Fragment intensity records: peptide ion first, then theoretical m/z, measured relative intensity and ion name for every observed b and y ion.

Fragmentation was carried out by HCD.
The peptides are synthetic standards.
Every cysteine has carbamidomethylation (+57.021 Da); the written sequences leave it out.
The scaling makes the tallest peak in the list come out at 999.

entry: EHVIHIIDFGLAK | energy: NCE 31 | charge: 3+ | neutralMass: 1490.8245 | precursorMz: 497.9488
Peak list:
763.4349  999 y7
650.3508  928 y6
616.3202  706 b5
535.3239  638 y5
507.2926  626 y9++
218.1499  525 y2
479.2613  515 b4
147.1128  500 y1
267.1088  491 b2
308.6637  455 b5++
366.1772  384 b3
876.5189  294 y8
581.3062  277 b10++
388.2554  234 y4
613.3688  222 y11++
365.2057  168 b6++
563.8346  154 y10++
729.4042  122 b6
331.2340  103 y3
1161.6051  102 b10
1013.5778  53 y9
421.7478  45 b7++
552.7955  40 b9++
438.7631  40 y8++
681.8983  30 y12++
382.2211  26 y7++
957.5153  22 b8
842.4883  16 b7
268.1656  15 y5++
637.8482  13 b11++
1126.6619  9 y10
1104.5836  6 b9
1274.6892  6 b11
//

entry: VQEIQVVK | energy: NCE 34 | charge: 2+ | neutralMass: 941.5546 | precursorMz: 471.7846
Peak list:
715.4349  999 y6
228.1343  573 b2
470.2609  396 b4
586.3923  374 y5
147.1128  368 y1
473.3082  338 y4
246.1812  328 y2
345.2496  317 y3
843.4935  302 y7
357.1768  125 b3
598.3195  92 b5
293.6998  33 y5++
422.2504  13 y7++
//

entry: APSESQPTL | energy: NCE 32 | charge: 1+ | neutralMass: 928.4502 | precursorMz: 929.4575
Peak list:
600.2624  999 b6
330.2024  883 y3
385.1718  577 b4
472.2038  291 b5
233.1496  247 y2
169.0972  234 b2
256.1292  200 b3
458.2609  95 y4
858.4203  62 y8
798.3629  55 b8
697.3151  49 b7
545.2930  12 y5
//

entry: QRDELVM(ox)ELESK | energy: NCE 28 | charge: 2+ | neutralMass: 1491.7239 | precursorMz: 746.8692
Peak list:
234.1448  999 y2
1259.5936  415 b10
741.3890  342 b6
1017.4670  301 b8
509.2371  275 b8++
147.1128  267 y1
476.2715  230 y4
1130.5510  221 b9
363.1874  215 y3
888.4244  139 b7
642.3206  136 b5
529.2365  126 b4
565.7792  110 b9++
630.3005  72 b10++
752.3495  70 y6
444.7158  66 b7++
400.1939  57 b3
1346.6256  56 b11
605.3141  52 y5
1208.5715  50 y10
1093.5446  45 y9
851.4179  43 y7
285.1670  43 b2
//